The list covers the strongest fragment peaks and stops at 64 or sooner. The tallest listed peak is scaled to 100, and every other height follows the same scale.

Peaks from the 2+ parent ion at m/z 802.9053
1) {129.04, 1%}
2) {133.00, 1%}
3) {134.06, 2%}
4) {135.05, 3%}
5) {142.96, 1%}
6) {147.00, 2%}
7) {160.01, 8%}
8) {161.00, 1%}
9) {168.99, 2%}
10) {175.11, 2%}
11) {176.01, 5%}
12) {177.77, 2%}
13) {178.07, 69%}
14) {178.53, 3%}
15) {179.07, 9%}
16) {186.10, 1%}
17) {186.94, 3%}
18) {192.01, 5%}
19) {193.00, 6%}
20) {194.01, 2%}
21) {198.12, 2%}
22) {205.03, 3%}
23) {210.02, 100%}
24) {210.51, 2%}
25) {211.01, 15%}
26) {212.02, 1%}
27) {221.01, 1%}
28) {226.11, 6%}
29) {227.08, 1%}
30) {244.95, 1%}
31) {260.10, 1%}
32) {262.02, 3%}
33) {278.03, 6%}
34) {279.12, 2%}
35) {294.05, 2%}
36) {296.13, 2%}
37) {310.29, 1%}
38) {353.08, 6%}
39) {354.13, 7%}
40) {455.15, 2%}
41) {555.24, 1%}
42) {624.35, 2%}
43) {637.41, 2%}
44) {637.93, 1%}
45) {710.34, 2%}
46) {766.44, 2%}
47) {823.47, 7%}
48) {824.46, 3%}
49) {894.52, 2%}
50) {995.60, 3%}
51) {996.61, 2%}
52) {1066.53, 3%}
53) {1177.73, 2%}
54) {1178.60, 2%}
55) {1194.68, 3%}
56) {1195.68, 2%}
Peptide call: GQPQQATAGAASGGYIK
Probability: 90%
Modifications: none
Mass error: +0.4 ppm
Observed mass: 1603.796 Da
Termini: one end was not made by the enzyme
Order taken from the database: G1-Q4, G9-A11, S12-K17
Peak assignments:
m/z 624.35: y6
m/z 823.47: y9 +GAA
m/z 894.52: y10 +A
m/z 995.60: y11 +T
m/z 1066.53: y12 +A
m/z 1194.68: y13 +Q
m/z 1177.73: y13-NH3
m/z 168.99: b2-NH3
m/z 824.46: y9 13C
m/z 996.61: y11 13C
m/z 1178.60: y13-NH3 13C
m/z 1195.68: y13 13C

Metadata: Digestion enzyme: trypsin. Spectra were acquired by HCD fragmentation. Fragment m/z values are accurate only to about 0.5.